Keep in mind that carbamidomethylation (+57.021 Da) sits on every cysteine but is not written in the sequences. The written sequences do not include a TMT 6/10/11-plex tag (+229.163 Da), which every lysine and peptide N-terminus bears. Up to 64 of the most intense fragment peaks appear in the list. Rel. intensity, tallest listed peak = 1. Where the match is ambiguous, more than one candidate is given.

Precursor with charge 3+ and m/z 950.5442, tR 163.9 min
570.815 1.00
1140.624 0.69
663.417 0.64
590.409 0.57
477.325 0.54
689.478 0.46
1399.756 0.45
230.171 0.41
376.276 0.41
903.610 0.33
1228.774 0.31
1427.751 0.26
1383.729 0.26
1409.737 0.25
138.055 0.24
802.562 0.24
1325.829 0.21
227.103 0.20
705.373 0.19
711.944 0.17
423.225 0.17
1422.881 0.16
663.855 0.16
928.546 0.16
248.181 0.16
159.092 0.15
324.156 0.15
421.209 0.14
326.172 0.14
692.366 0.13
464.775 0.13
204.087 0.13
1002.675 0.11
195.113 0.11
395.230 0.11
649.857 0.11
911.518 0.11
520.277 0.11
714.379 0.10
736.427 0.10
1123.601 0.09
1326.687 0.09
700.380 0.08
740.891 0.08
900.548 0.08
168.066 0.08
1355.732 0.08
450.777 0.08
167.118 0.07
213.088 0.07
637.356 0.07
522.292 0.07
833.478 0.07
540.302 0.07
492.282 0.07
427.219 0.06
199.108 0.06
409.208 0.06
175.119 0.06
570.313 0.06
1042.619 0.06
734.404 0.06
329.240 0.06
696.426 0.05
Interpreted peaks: [(376.276, "y1+ +K"), (477.325, "y2+ +T"), (590.409, "y3+ +L"), (689.478, "y4+ +V"), (802.562, "y5+ +L"), (903.610, "y6+ +T"), (1002.675, "y7+ +V"), (1228.774, "y9+ +PE"), (1325.829, "y10+ +P"), (663.417, "y10++"), (1422.881, "y11+ +P"), (711.944, "y11++"), (329.240, "b1+ +V"), (928.546, "b6+"), (464.775, "b6++"), (1140.624, "b8+ +PD"), (570.815, "b8++"), (663.855, "b9++ +W"), (1427.751, "b10+ +T"), (714.379, "b10++"), (696.426, "b4-NH3+"), (911.518, "b6-NH3+"), (1123.601, "b8-NH3+"), (1409.737, "b10-H2O+"), (705.373, "b10-H2O++"), (900.548, "a6+"), (1399.756, "a10+"), (167.118, "internal PP-CO"), (195.113, "internal PP"), (199.108, "internal TP"), (213.088, "internal PD"), (227.103, "internal PE"), (324.156, "internal PPE"), (326.172, "internal PEV"), (421.209, "internal PPPE"), (423.225, "internal PPEV"), (427.219, "internal PEVT"), (520.277, "internal PPPEV"), (540.302, "internal PEVTL"), (637.356, "internal PPEVTL"), (159.092, "imm. W"), (230.171, "whole tag")]
First choice: VREVSQPDWTPPPEVTLVLTK
Confidence in the match: 99%
Molecular formula: C125[13C]8H215N29[15N]2O37
Explained intensity: 82%
Bond coverage: 14 of 20
Source protein: Protein disulfide-isomerase A4 (PDIA4, P13667)

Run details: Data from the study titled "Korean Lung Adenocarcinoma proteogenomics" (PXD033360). Sample source (organism): Homo sapiens. Recorded for this sample: material: lung tissue; clinical group: never-smoker lung adenocarcinoma without EGFR or ALK alteration; extract: tryptic peptides, high-pH reversed-phase fraction, global proteome; fraction: 1. Digestion of the proteins employed trypsin. How were the spectra acquired? On Q Exactive, using HCD.